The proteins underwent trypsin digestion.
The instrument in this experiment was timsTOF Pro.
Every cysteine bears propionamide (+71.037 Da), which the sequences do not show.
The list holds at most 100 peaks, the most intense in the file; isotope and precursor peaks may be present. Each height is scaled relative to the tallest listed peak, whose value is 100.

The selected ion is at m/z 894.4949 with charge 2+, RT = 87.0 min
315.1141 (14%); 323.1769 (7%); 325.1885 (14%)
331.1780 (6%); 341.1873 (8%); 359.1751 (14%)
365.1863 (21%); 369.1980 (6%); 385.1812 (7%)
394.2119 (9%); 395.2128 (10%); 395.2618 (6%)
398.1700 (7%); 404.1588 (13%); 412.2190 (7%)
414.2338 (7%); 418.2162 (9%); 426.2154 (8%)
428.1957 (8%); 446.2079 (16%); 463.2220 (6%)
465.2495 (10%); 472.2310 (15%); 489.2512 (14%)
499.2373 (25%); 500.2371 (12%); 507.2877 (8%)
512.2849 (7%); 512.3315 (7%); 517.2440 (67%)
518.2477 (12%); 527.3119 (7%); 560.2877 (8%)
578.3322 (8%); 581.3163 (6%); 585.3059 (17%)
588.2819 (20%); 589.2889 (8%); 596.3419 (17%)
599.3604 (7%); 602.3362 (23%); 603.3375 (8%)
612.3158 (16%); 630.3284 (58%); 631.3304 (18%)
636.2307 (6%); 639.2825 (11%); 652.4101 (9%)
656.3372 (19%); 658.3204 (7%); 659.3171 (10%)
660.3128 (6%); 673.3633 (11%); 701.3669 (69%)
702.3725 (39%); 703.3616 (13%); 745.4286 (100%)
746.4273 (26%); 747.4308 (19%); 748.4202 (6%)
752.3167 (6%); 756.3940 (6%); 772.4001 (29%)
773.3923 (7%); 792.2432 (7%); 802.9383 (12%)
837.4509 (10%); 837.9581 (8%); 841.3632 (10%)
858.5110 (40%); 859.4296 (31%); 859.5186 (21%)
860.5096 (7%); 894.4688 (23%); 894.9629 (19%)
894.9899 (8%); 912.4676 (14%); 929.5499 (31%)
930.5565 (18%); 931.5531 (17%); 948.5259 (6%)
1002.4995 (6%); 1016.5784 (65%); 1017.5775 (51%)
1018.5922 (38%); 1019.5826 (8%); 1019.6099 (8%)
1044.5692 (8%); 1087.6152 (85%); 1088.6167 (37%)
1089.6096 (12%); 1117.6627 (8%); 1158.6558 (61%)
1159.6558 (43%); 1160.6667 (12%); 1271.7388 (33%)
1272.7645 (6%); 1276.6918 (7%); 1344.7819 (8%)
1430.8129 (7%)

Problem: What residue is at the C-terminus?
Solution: Lysine, written K.

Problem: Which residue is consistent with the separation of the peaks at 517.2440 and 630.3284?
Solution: A gap of 113.0844 fits leucine or isoleucine (L/I), residue mass 113.0841.

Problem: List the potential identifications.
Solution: AICSALAASALPALVMSK
Probability: 99%

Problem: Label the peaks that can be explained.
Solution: 365.1863 y3 +MSK, 745.4286 y7, 858.5110 y8 +L, 929.5499 y9 +A, 1016.5784 y10 +S, 1087.6152 y11 +A, 1158.6558 y12 +A, 1271.7388 y13 +L, 359.1751 b3 +AIC, 446.2079 b4 +S, 517.2440 b5 +A, 630.3284 b6 +L, 701.3669 b7 +A, 772.4001 b8 +A, 859.4296 b9 +S, 428.1957 b4-H2O, 499.2373 b5-H2O, 612.3158 b6-H2O, 912.4676 b10-H2O, 331.1780 a3, 489.2512 a5, 602.3362 a6, 500.2371 b5-H2O 13C, 518.2477 b5 13C, 603.3375 a6 13C, 631.3304 b6 13C, 702.3725 b7 13C, 746.4273 y7 13C, 747.4308 y7 13C2, 859.5186 y8 13C, 930.5565 y9 13C, 931.5531 y9 13C2, 1017.5775 y10 13C, 1088.6167 y11 13C, 1159.6558 y12 13C, 1160.6667 y12 13C2